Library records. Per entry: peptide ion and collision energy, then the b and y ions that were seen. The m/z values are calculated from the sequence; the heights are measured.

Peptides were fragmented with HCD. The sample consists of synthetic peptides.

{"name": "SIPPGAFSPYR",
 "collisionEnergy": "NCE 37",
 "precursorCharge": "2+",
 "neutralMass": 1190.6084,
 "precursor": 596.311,
 "mass": [175.119, 201.123, 435.235, 447.727, 496.253, 522.267, 669.336, 740.373, 797.394, 894.447, 991.500],
 "abundance": [14, 14, 12, 82, 73, 20, 22, 17, 73, 100, 19],
 "assignment": ["y1", "b2", "y3", "y8 2+", "y9 2+", "y4", "y5", "y6", "y7", "y8", "y9"]}

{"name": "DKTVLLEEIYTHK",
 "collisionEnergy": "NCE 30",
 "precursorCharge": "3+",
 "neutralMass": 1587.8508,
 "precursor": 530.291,
 "mass": [147.113, 244.129, 274.645, 279.168, 284.172, 331.187, 335.710, 345.177, 385.219, 395.708, 400.232, 444.245, 460.230, 464.753, 516.772, 521.295, 548.283, 557.329, 573.314, 622.848, 661.367, 670.413, 673.372, 721.880, 737.419, 790.409, 799.456, 919.452, 928.499, 1032.536, 1041.583, 1145.620],
 "abundance": [16, 17, 8, 3, 31, 17, 2, 8, 35, 6, 5, 24, 9, 3, 14, 6, 100, 75, 21, 7, 62, 41, 23, 2, 2, 72, 21, 56, 25, 18, 4, 10],
 "assignment": ["y1", "b2", "y4 2+", "b5 2+", "y2", "y5 2+", "b6 2+", "b3", "y3", "y6 2+", "b7 2+", "b4", "y7 2+", "b8 2+", "y8 2+", "b9 2+", "y4", "b5", "y9 2+", "y10 2+", "y5", "b6", "y11 2+", "b12 2+", "y12 2+", "y6", "b7", "y7", "b8", "y8", "b9", "y9"]}

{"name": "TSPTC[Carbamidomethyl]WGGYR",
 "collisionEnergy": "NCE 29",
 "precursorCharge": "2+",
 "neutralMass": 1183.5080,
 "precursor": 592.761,
 "mass": [175.119, 189.087, 395.204, 399.671, 450.195, 452.225, 498.721, 542.237, 638.305, 798.335, 899.383, 996.436],
 "abundance": [3, 9, 2, 3, 3, 12, 100, 5, 17, 27, 22, 36],
 "assignment": ["y1", "b2", "y3", "y6 2+", "y7 2+", "y4", "y8 2+", "y9 2+", "y5", "y6", "y7", "y8"]}

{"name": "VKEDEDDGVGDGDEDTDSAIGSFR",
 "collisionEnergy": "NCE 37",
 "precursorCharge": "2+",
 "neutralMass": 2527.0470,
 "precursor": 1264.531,
 "mass": [175.119, 228.171, 322.187, 357.213, 409.219, 466.241, 472.240, 579.325, 601.283, 650.362, 716.310, 737.394, 831.337, 852.421, 888.358, 953.469, 987.427, 1068.496, 1159.475, 1197.538, 1214.997, 1312.565, 1369.587, 1484.614, 1541.635, 1697.725, 1812.752],
 "abundance": [28, 18, 10, 20, 10, 51, 13, 17, 5, 14, 10, 100, 9, 11, 11, 50, 9, 17, 6, 31, 4, 5, 46, 7, 37, 16, 4],
 "assignment": ["y1", "b2", "y2", "b3", "y3", "y4", "b4", "y5", "b5", "y6", "b6", "y7", "b7", "y8", "b8", "y9", "b9", "y10", "b11", "y11", "y23 2+", "y12", "y13", "y14", "y15", "y17", "y18"]}

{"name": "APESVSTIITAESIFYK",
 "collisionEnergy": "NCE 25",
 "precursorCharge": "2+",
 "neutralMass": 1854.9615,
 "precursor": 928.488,
 "mass": [147.113, 169.097, 298.140, 310.176, 385.172, 457.245, 484.240, 570.329, 571.272, 657.361, 672.320, 785.404, 786.403, 857.440, 892.969, 898.488, 958.488, 999.536, 1070.573, 1071.572, 1184.656, 1199.615, 1285.704, 1372.736, 1399.731, 1471.804, 1546.800, 1558.836, 1687.879],
 "abundance": [10, 21, 31, 20, 26, 36, 47, 7, 19, 19, 12, 27, 27, 27, 24, 19, 64, 6, 2, 100, 35, 3, 31, 96, 1, 12, 1, 15, 7],
 "assignment": ["y1", "b2", "b3", "y2", "b4", "y3", "b5", "y4", "b6", "y5", "b7", "b8", "y6", "y7", "y16 2+", "b9", "y8", "b10", "b11", "y9", "y10", "b12", "y11", "y12", "b14", "y13", "b15", "y14", "y15"]}

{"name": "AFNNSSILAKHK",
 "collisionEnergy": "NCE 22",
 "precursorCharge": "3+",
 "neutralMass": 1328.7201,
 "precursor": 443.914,
 "mass": [147.113, 219.113, 284.172, 442.272, 483.304, 499.293, 556.315, 596.388, 629.849, 709.472, 796.504, 883.536],
 "abundance": [2, 15, 2, 4, 2, 10, 100, 4, 18, 1, 2, 2],
 "assignment": ["y1", "b2", "y2", "y8 2+", "y4", "y9 2+", "y10 2+", "y5", "y11 2+", "y6", "y7", "y8"]}